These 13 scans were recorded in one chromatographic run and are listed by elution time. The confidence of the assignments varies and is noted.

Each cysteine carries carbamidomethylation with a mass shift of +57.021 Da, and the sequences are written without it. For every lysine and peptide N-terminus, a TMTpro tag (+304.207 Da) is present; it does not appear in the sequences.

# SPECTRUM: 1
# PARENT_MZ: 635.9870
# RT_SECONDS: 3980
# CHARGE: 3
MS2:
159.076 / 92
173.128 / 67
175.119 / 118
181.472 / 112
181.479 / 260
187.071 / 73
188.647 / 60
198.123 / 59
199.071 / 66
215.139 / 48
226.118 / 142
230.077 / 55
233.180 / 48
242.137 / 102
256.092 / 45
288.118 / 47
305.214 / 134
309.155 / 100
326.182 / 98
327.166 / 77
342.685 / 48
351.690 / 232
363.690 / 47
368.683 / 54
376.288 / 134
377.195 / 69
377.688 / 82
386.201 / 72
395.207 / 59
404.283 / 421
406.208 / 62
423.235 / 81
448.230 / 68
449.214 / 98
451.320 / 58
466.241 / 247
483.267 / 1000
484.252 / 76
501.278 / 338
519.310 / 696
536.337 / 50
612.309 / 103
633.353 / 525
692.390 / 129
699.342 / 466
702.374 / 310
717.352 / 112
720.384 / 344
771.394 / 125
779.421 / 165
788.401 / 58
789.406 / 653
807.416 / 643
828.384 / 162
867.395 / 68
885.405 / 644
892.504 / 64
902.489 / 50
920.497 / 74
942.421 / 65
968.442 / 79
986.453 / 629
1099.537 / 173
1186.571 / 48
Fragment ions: none
Top candidate: unknown

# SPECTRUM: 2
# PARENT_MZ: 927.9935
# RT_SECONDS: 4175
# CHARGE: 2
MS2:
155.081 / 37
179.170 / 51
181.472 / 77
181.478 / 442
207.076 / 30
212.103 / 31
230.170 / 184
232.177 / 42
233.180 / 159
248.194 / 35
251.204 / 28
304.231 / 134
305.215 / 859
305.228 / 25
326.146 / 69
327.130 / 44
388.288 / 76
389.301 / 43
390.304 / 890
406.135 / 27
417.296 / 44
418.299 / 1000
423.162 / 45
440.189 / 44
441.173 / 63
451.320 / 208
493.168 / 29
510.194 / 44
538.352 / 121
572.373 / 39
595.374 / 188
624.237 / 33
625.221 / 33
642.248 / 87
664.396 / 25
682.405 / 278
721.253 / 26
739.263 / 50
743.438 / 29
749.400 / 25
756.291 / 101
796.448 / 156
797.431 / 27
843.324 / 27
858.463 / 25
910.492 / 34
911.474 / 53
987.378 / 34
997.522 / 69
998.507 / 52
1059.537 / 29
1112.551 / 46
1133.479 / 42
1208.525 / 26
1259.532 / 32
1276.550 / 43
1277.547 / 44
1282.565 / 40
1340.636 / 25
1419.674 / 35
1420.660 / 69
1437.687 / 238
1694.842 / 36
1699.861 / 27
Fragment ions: y1 = 451.320 | y2 = 538.352 | y3 = 595.374 | y4 = 682.405 | y5 = 796.448 | y6 = 910.492 | y7 = 997.522 | y8 = 1112.551 | y11 = 1340.636 | y12 = 1437.687 | b1 = 418.299 | b3 = 572.373 | b5 = 743.438 | b6 = 858.463 | b8 = 1059.537 | y4-H2O = 664.396 | y12-H2O = 1419.674 | y12-NH3 = 1420.660 | a1 = 390.304 | internal PG = 155.081 | internal PGG = 212.103 | internal PGGN = 326.146 | internal PGGNN[Deamidated] = 441.173 | cleaved tag = 305.215
Top candidate: LPGGNN[Deamidated]SNNSGSK 85%; alternatively LPGGNNSN[Deamidated]NSGSK 15%
Intensity explained: 65%
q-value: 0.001
Protein: Catenin delta-2 (Ctnnd2, O35927)
Location: 963-975

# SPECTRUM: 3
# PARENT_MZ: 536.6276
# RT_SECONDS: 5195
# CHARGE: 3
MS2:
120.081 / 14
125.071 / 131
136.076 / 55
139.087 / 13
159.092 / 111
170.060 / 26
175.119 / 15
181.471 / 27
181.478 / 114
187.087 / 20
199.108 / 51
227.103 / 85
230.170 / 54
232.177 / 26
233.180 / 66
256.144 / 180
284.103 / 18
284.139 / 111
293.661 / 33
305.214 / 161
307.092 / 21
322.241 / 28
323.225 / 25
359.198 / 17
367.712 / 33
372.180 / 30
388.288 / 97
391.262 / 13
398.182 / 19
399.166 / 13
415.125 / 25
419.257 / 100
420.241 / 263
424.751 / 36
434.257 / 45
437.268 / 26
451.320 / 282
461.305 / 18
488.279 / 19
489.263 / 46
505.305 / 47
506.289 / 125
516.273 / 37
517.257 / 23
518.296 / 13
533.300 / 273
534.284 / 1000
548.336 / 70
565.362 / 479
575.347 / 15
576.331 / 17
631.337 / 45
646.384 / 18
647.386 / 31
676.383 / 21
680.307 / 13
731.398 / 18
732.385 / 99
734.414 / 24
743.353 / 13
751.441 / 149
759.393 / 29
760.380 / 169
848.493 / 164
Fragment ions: y1 = 451.320 | y2 = 565.362 | y3 = 751.441 | y4 = 848.493 | y4^2 = 424.751 | b1 = 419.257 | b2 = 534.284 | b3 = 631.337 | b4 = 760.380 | y2-NH3 = 548.336 | y3-NH3 = 734.414 | y3-NH3^2 = 367.712 | b2-H2O = 516.273 | b2-NH3 = 517.257 | b4-NH3 = 743.353 | a1 = 391.262 | a2 = 506.289 | a4 = 732.385 | internal PE-CO = 199.108 | internal PE = 227.103 | internal PW-CO = 256.144 | internal PW = 284.139 | internal PWN = 398.182 | imm(W) = 159.092 | cleaved tag = 305.214
Top candidate: NN[Deamidated]PEPWNK 55%; alternatively N[Deamidated]NPEPWNK 45%

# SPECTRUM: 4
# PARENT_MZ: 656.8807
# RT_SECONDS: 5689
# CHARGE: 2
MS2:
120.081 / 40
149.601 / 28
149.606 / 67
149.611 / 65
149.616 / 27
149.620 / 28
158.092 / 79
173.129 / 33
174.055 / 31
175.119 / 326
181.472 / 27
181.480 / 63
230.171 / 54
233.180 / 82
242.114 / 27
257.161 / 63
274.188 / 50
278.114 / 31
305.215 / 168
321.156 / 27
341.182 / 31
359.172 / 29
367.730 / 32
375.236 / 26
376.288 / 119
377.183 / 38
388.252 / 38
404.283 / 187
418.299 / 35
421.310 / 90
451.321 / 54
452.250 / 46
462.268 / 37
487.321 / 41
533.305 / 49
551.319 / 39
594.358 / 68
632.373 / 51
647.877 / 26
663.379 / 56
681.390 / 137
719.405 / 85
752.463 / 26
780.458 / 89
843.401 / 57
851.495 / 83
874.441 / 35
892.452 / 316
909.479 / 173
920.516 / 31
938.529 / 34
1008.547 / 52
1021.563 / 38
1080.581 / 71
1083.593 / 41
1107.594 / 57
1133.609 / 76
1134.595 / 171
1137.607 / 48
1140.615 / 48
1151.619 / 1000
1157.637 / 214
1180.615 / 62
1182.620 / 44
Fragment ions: y1 = 175.119 | y2 = 274.188 | y3 = 375.236 | y4 = 462.268 | y5 = 533.305 | y6 = 632.373 | y7 = 719.405 | y8 = 909.479 | b1 = 404.283 | b2 = 594.358 | b3 = 681.390 | b4 = 780.458 | b5 = 851.495 | b6 = 938.529 | y1-NH3 = 158.092 | y2-NH3 = 257.161 | y8-NH3 = 892.452 | b3-H2O = 663.379 | b6-H2O = 920.516 | b7-H2O = 1021.563 | a1 = 376.288 | a4 = 752.463 | precursor-H2O^2 = 647.877 | internal W[Trp->Kynurenin]SV-H2O = 359.172 | internal W[Trp->Kynurenin]SV = 377.183 | cleaved tag = 305.215
Top candidate: VW[Trp->Kynurenin]SVASTVR 90%
Intensity explained: 44%
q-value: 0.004

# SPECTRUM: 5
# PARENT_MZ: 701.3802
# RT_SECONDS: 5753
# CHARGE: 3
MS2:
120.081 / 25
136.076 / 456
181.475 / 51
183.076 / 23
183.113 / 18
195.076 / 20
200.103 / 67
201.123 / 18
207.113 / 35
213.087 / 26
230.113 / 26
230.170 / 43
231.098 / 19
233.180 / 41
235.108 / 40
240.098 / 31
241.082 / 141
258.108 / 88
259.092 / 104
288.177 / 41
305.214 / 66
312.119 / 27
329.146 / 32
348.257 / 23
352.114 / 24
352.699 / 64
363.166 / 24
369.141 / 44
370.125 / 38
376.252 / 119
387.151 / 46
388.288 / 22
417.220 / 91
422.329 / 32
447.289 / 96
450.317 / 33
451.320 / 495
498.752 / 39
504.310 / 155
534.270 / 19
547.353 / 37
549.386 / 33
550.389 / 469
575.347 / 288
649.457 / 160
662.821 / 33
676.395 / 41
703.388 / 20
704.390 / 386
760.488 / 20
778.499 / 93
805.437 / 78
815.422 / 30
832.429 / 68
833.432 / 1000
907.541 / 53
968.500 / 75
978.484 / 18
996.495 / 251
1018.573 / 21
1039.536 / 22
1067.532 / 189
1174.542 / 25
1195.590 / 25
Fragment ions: y1 = 451.320 | y2 = 550.389 | y3 = 649.457 | y4 = 778.499 | y5 = 907.541 | b1 = 376.252 | b2 = 447.289 | b3 = 504.310 | b4 = 575.347 | b5 = 704.390 | b6 = 833.432 | b7 = 996.495 | b8 = 1067.532 | b9 = 1195.590 | y4-H2O = 760.488 | y6-NH3 = 1018.573 | b6-H2O = 815.422 | b7-H2O = 978.484 | a1 = 348.257 | a4 = 547.353 | a5 = 676.395 | a6 = 805.437 | a7 = 968.500 | a8 = 1039.536 | internal AQ = 200.103 | internal YA-CO = 207.113 | internal QQ[Deamidated]-CO = 230.113 | internal EE-CO = 231.098 | internal YA = 235.108 | internal EE-H2O = 241.082 | internal QQ[Deamidated] = 258.108 | internal EE = 259.092 | internal AQQ[Deamidated] = 329.146 | internal YAQ = 363.166 | internal QQ[Deamidated]E-H2O = 369.141 | internal QQ[Deamidated]E = 387.151 | imm(Y) = 136.076 | cleaved tag = 305.214
Top candidate: AAGAEEYAQQ[Deamidated]EVVK 99%
Intensity explained: 86%
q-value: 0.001
Protein: 2',3'-cyclic-nucleotide 3'-phosphodiesterase (Cnp, P16330)
Location: 261-274

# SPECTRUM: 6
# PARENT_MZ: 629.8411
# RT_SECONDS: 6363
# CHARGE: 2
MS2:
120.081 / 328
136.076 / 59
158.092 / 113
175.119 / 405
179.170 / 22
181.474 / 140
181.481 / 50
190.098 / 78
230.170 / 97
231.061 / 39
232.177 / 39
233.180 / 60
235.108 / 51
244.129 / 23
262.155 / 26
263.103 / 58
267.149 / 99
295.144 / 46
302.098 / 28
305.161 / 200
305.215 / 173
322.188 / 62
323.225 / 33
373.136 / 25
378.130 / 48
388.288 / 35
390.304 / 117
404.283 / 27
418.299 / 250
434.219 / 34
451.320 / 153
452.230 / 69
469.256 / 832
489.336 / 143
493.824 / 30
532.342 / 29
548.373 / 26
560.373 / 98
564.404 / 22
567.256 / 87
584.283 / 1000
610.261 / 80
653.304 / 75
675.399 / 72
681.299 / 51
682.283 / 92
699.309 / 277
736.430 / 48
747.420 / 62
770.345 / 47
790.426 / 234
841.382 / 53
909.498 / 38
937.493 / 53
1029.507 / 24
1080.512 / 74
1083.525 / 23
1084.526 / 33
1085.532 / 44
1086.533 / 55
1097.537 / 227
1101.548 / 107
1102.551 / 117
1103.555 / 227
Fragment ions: y1 = 175.119 | y2 = 322.188 | y3 = 469.256 | y4 = 584.283 | y5 = 699.309 | y6 = 770.345 | y7 = 841.382 | b1 = 418.299 | b2 = 489.336 | b3 = 560.373 | b4 = 675.399 | b5 = 790.426 | b6 = 937.493 | y1-NH3 = 158.092 | y2-NH3 = 305.161 | y3-NH3 = 452.230 | y4-NH3 = 567.256 | y5-H2O = 681.299 | y5-NH3 = 682.283 | a1 = 390.304 | a6 = 909.498 | internal N[Deamidated]D = 231.061 | internal DF-CO = 235.108 | internal DF = 263.103 | internal FF-CO = 267.149 | internal FF = 295.144 | internal AN[Deamidated]D = 302.098 | internal AAN[Deamidated]D = 373.136 | internal N[Deamidated]DF = 378.130 | imm(F) = 120.081 | cleaved tag = 305.215
Top candidate: LAAN[Deamidated]DFFR 99%
Intensity explained: 70%
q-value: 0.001

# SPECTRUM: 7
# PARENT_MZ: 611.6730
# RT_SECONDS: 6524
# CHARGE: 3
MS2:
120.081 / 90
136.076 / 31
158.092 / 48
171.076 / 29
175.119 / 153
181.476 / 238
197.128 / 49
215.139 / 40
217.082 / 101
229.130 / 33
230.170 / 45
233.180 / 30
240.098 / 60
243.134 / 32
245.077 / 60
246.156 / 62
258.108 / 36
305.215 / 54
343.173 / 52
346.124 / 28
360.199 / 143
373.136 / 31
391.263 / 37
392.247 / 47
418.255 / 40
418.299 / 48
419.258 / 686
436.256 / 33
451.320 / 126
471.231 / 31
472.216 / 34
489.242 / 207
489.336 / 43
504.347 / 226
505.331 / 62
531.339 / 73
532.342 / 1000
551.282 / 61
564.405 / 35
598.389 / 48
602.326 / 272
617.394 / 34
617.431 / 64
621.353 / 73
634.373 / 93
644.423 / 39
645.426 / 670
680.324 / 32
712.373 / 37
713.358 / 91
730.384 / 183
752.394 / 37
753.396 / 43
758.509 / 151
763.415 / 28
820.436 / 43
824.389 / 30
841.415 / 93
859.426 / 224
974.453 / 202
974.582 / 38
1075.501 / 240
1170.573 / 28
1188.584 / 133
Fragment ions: y1 = 175.119 | y2 = 246.156 | y3 = 360.199 | y4 = 489.242 | y5 = 602.326 | y6 = 730.384 | y7 = 859.426 | y8 = 974.453 | y9 = 1075.501 | y10 = 1188.584 | b1 = 419.258 | b2 = 532.342 | b3 = 645.426 | b4 = 758.509 | b6 = 974.582 | y1-NH3 = 158.092 | y2-NH3 = 229.130 | y3-NH3 = 343.173 | y4-H2O = 471.231 | y4-NH3 = 472.216 | y6-H2O = 712.373 | y6-NH3 = 713.358 | y7-H2O = 841.415 | y10-H2O = 1170.573 | a1 = 391.263 | a2 = 504.347 | a3 = 617.431 | internal LT-H2O = 197.128 | internal LT = 215.139 | internal TN[Deamidated] = 217.082 | internal EQ-H2O = 240.098 | internal LE = 243.134 | internal N[Deamidated]E = 245.077 | internal EQ = 258.108 | internal TN[Deamidated]E = 346.124 | internal N[Deamidated]EQ = 373.136 | cleaved tag = 305.215
Top candidate: NILLTN[Deamidated]EQLENAR 99%
Intensity explained: 79%
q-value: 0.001
Protein: Sideroflexin-1 (Sfxn1, Q99JR1)
Location: 36-48

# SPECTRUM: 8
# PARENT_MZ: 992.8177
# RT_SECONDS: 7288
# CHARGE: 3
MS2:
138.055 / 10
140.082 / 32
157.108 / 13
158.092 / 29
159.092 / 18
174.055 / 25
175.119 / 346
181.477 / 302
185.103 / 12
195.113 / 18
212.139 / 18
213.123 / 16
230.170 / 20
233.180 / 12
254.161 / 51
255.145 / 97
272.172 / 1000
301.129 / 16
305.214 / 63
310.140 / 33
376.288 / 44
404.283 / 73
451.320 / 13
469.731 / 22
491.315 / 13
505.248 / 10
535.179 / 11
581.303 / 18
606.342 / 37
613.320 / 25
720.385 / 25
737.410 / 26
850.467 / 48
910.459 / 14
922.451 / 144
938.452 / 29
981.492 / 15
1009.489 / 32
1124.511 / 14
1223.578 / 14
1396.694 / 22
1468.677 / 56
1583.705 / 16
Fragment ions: y1 = 175.119 | y2 = 272.172 | y5 = 581.303 | y6 = 737.410 | b1 = 404.283 | b2 = 491.315 | b3 = 606.342 | b4 = 720.385 | b5 = 938.452 | b6 = 1009.489 | y1-H2O = 157.108 | y1-NH3 = 158.092 | y2-H2O = 254.161 | y2-NH3 = 255.145 | a1 = 376.288 | a5 = 910.459 | a6 = 981.492 | internal PP = 195.113 | internal WN = 301.129 | internal PPD = 310.140 | internal SDNW[Dioxidation] = 535.179 | imm(W) = 159.092 | cleaved tag = 305.214
Top candidate: VSDNW[Dioxidation]AIDSSAVSDWNVGRPPDPR 40%

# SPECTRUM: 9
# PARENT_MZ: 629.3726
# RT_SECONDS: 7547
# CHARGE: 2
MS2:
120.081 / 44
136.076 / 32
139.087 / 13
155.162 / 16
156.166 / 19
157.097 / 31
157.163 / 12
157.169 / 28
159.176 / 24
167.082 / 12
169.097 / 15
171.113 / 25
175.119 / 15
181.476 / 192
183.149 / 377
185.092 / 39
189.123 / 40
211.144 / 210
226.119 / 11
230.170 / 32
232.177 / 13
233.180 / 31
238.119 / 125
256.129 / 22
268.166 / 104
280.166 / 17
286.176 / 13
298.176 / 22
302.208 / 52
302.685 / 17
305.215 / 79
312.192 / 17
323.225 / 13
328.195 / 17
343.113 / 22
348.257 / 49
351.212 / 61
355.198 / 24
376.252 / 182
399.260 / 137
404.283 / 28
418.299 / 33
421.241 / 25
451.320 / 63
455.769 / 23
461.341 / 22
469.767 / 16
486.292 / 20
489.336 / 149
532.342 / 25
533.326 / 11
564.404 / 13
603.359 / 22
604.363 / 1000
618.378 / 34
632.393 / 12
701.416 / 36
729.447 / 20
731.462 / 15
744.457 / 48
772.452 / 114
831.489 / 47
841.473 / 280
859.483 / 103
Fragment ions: y2 = 189.123 | y3 = 302.208 | y4 = 399.260 | y5 = 486.292 | b1 = 376.252 | b2 = 489.336 | b3 = 604.363 | b4 = 701.416 | b5 = 772.452 | b6 = 859.483 | y2-H2O = 171.113 | b6-H2O = 841.473 | a1 = 348.257 | a2 = 461.341 | a5 = 744.457 | a6 = 831.489 | internal SP-CO = 157.097 | internal SP-H2O = 167.082 | internal PA = 169.097 | internal PL-CO = 183.149 | internal SP = 185.092 | internal PL = 211.144 | internal PAS-H2O = 238.119 | internal PAS = 256.129 | internal PLG = 268.166 | internal SPL-H2O = 280.166 | internal SPL = 298.176 | internal SPLG = 355.198 | cleaved tag = 305.215
Top candidate: ALDPASPLGL 99%
Intensity explained: 78%
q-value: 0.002

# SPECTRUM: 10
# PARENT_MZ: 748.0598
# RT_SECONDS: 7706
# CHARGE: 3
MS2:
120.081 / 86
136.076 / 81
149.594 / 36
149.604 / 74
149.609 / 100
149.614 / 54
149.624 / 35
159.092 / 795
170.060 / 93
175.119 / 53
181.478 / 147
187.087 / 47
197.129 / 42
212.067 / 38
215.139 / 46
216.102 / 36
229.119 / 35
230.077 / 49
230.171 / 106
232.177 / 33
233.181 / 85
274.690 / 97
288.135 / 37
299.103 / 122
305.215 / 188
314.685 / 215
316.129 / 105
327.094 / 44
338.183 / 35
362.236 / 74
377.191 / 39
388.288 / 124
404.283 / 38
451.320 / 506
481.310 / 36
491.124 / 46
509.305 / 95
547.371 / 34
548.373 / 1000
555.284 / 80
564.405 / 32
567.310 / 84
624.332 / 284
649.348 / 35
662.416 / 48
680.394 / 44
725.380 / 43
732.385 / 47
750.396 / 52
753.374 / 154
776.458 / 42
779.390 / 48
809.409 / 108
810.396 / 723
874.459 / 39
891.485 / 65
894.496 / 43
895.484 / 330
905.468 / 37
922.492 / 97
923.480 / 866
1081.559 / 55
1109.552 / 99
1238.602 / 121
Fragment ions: y1 = 451.320 | y2 = 548.373 | y2^2 = 274.690 | y3 = 662.416 | y4 = 776.458 | y5 = 891.485 | y7^2 = 567.310 | b1 = 362.236 | b2 = 509.305 | b3 = 624.332 | b4 = 753.374 | b5 = 810.396 | b6 = 923.480 | b7 = 1109.552 | b8 = 1238.602 | y5-NH3 = 874.459 | b6-H2O = 905.468 | a2 = 481.310 | a4 = 725.380 | a6 = 895.484 | a7 = 1081.559 | internal ID = 229.119 | internal DN = 230.077 | internal WE-CO = 288.135 | internal WE = 316.129 | imm(F) = 120.081 | imm(W) = 159.092 | cleaved tag = 305.215
Top candidate: GFN[Deamidated]EGLWEIDNNPK 99%
Intensity explained: 72%
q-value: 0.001

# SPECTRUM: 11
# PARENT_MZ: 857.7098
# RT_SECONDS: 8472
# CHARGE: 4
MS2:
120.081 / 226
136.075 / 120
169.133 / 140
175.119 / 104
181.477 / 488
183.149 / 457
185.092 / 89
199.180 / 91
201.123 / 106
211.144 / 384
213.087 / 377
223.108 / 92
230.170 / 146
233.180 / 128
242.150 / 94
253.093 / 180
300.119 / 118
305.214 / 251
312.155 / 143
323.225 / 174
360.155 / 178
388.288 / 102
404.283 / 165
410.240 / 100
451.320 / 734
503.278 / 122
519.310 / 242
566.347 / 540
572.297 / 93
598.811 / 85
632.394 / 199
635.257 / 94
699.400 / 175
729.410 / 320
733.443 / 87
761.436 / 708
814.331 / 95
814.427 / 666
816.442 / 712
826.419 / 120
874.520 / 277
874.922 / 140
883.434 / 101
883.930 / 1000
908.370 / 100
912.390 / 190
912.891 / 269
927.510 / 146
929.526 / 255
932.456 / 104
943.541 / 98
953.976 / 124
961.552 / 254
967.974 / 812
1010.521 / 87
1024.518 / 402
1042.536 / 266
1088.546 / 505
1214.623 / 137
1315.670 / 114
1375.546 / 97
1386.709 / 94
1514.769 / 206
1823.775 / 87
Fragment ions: y1 = 451.320 | y2 = 566.347 | y3 = 729.410 | y4 = 816.442 | y5 = 929.526 | b2 = 503.278 | b4 = 699.400 | b5 = 814.427 | b6 = 927.510 | b7 = 1042.536 | b9 = 1214.623 | b10 = 1315.670 | b11 = 1386.709 | b12 = 1514.769 | b13^2 = 826.419 | b14^2 = 883.930 | b15^2 = 932.456 | b16^2 = 967.974 | b17^2 = 1024.518 | b18^2 = 1088.546 | b14-H2O^2 = 874.922 | internal PL-CO = 183.149 | internal SP = 185.092 | internal IS = 201.123 | internal PL = 211.144 | internal DP = 213.087 | internal LQ = 242.150 | internal HD = 253.093 | internal PVD = 312.155 | internal PALQ = 410.240 | imm(Y) = 136.075 | cleaved tag = 305.214
Top candidate: Q[Ammonia-loss]SPVDIDTATAQHDPALQPLLISYDK 75%

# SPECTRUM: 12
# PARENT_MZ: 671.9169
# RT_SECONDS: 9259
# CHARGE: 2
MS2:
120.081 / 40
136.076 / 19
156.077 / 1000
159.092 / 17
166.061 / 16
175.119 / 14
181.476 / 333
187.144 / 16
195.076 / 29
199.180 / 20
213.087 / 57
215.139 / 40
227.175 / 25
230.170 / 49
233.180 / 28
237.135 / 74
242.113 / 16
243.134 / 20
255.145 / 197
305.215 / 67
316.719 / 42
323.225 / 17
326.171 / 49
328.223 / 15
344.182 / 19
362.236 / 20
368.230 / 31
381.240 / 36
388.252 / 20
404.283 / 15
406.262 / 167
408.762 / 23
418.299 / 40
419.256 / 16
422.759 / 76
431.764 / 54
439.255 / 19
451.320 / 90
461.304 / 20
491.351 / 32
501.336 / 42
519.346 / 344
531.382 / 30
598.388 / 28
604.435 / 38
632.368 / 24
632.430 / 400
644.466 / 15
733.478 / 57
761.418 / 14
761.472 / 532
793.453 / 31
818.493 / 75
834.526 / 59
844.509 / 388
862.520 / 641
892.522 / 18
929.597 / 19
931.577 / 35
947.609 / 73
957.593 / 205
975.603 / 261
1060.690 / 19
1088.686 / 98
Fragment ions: y1 = 156.077 | y2 = 255.145 | y3 = 368.230 | b1 = 406.262 | b2 = 519.346 | b3 = 632.430 | b4 = 761.472 | b5 = 862.520 | b6 = 975.603 | b7 = 1088.686 | y2-H2O = 237.135 | b2-H2O = 501.336 | b5-H2O = 844.509 | b6-H2O = 957.593 | a2 = 491.351 | a3 = 604.435 | a4 = 733.478 | a5 = 834.526 | a6 = 947.609 | a7 = 1060.690 | internal TL-CO = 187.144 | internal LL-CO = 199.180 | internal TL = 215.139 | internal LL = 227.175 | internal LE = 243.134 | internal LET-H2O = 326.171 | internal TLL = 328.223 | internal LET = 344.182 | cleaved tag = 305.215
Top candidate: TLLETLLVH 99%
Intensity explained: 78%
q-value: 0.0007
Protein: Protocadherin 1 (Pcdh1, F7BJK1)
Location: 659-667

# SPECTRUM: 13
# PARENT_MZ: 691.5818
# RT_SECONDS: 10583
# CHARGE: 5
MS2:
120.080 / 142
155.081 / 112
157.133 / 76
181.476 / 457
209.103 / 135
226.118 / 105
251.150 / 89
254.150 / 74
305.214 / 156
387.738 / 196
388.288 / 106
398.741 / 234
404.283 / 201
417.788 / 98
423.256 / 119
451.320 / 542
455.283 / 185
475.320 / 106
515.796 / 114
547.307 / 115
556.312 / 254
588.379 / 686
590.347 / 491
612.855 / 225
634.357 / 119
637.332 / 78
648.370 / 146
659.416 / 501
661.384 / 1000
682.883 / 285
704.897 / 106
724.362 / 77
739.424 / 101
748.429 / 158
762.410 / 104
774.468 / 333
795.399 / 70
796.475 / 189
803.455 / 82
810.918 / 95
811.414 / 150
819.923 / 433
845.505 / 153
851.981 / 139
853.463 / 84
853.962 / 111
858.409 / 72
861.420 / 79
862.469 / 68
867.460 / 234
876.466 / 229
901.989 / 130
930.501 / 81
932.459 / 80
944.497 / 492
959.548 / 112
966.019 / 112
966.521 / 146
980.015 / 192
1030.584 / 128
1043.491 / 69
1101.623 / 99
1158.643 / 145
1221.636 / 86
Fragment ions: y1 = 451.320 | y2 = 588.379 | y3 = 659.416 | y4 = 796.475 | y4^2 = 398.741 | y5^2 = 455.283 | y7^2 = 556.312 | y8^2 = 612.855 | y9^2 = 648.370 | y10^2 = 682.883 | y11^2 = 739.424 | y13^2 = 803.455 | y14^2 = 851.981 | b1 = 404.283 | b2 = 475.320 | b3 = 590.347 | b4 = 661.384 | b5 = 774.468 | b6 = 845.505 | b7 = 959.548 | b8 = 1030.584 | b9 = 1101.623 | b10 = 1158.643 | b12^2 = 704.897 | b13^2 = 762.410 | b14^2 = 819.923 | b15^2 = 876.466 | y7-H2O^2 = 547.307 | b14-H2O^2 = 810.918 | b14-NH3^2 = 811.414 | b15-H2O^2 = 867.460 | b17-H2O^2 = 944.497 | b18-H2O^2 = 980.015 | internal PG = 155.081 | internal HA = 209.103 | internal PGA = 226.118 | internal HL = 251.150 | internal ALS[Dehydrated] = 254.150 | cleaved tag = 305.214
Top candidate: VADALANAAGHLDDLPGALS[Dehydrated]ALSDLHAHK 70%

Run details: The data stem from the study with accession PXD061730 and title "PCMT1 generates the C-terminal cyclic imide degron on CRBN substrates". The study's record names Homo sapiens and Mus musculus. Sample conditions: run type: fraction series; material: hippocampus; tmt channels: wild type and Crbn knockout mice (4 each); fraction: 7. Enzyme used for proteolysis: trypsin. Run on Orbitrap Eclipse, fragmented with HCD.